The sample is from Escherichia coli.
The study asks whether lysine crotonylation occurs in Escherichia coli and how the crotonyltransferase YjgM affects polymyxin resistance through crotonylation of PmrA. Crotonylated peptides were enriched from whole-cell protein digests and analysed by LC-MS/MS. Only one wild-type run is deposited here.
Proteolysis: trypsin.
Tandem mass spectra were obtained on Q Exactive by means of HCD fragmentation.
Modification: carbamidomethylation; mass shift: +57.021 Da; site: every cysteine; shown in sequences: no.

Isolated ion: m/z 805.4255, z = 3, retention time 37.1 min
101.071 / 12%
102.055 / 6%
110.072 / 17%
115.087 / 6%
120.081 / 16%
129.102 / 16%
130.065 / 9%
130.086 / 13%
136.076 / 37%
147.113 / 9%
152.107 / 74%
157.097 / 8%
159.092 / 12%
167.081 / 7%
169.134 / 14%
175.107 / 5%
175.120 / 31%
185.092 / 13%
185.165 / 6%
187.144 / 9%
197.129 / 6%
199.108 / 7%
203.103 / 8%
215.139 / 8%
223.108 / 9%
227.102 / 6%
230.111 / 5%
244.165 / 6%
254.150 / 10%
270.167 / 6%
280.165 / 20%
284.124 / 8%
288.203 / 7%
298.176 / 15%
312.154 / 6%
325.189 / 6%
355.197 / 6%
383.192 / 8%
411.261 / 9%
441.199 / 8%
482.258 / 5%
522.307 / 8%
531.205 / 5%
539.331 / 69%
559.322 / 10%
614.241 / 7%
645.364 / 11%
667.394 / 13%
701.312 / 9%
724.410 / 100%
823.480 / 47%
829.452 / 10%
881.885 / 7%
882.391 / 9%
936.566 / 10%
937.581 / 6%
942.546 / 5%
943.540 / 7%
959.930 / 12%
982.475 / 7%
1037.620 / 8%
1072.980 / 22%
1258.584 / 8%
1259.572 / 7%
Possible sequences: {"TTPSIIAYTQDGETLVGQPAK(cr)R": "very likely"}
Molecular formula: C106H172N28O36; Calculated mass: 2413.2489 Da; Bond coverage: 8 of 21; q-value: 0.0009; From protein: Chaperone protein DnaK (dnaK, P0A6Z0); Position in protein: 35-56; Precursor neutral mass: 2413.255 Da; Residues the ladder does not order: P3-E13, P19-K21
Peaks accounted for:
101.071,imm. Q
102.055,imm. E
129.102,internal-VG-CO
136.076,imm. Y
157.097,internal-VG
175.107,a2
175.120,y1
185.092,b2-H2O
187.144,internal-TL-CO
197.129,internal-TL-H2O
199.108,internal-TP
203.103,b2
215.139,internal-TL
270.167,y4 2+
280.165,internal-PSI-H2O
298.176,internal-PSI
411.261,internal-PSII
482.258,b5-H2O
522.307,y4-NH3
539.331,y4
645.364,internal-PSIIAY
667.394,y5
724.410,y6
823.480,y7
829.452,b8-H2O
936.566,y8
1037.620,y9